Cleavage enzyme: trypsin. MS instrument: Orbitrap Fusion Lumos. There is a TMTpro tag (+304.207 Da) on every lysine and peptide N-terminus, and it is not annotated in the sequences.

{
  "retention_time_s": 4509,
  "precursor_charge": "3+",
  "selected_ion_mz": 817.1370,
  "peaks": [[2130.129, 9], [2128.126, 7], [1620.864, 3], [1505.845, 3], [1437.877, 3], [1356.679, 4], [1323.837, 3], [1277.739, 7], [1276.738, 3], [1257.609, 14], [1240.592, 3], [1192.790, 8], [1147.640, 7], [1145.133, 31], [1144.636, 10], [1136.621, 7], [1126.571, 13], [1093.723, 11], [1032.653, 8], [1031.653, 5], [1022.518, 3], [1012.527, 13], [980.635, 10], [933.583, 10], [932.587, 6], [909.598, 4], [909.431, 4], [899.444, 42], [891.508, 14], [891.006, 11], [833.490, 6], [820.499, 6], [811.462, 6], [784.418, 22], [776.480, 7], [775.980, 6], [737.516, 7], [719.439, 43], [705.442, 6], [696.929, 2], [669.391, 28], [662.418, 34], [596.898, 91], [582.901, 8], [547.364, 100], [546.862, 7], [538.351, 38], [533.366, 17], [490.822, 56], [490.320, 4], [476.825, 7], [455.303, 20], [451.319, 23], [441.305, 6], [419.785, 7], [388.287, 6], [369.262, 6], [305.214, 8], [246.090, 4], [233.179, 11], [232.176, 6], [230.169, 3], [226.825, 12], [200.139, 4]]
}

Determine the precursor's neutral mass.
Neutral mass = 3 × (m/z − 1.00728) = 2448.389 Da.

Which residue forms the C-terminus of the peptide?
It is lysine (K).

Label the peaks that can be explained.
451.319 is y1 | 538.351 is y2 | 669.391 is y3 | 784.418 is y4 | 899.444 is y5 | 1012.527 is y6 | 1126.571 is y7 | 1257.609 is y8 | 1356.679 is y9 | 737.516 is b1 | 369.262 is b1++ | 419.785 is b2++ | 909.598 is b3 | 455.303 is b3++ | 980.635 is b4 | 490.822 is b4++ | 1093.723 is b5 | 547.364 is b5++ | 1192.790 is b6 | 596.898 is b6++ | 1323.837 is b7 | 662.418 is b7++ | 1437.877 is b8 | 719.439 is b8++ | 775.980 is b9++ | 833.490 is b10++ | 891.006 is b11++ | 1240.592 is y8-NH3 | 811.462 is prec-NH3+++ | 246.090 is internal-MN | 305.214 is tag ion | 776.480 is b9++ M+1 | 891.508 is b11++ M+1

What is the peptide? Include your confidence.
KTAALVMNIDDMSK
Estimated confidence: almost certain, 99%

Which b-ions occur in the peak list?
b1, b2, b3, b4, b5, b6, b7, b8, b9, b10 and b11.

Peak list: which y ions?
y1, y2, y3, y4, y5, y6, y7, y8 and y9.

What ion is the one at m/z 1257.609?
Peak at m/z 1257.609, assigned y8: the last 8 residues (MNIDDMSK), charge 1+.

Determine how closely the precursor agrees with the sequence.
The expected m/z is 817.1373, making the error -0.4 ppm.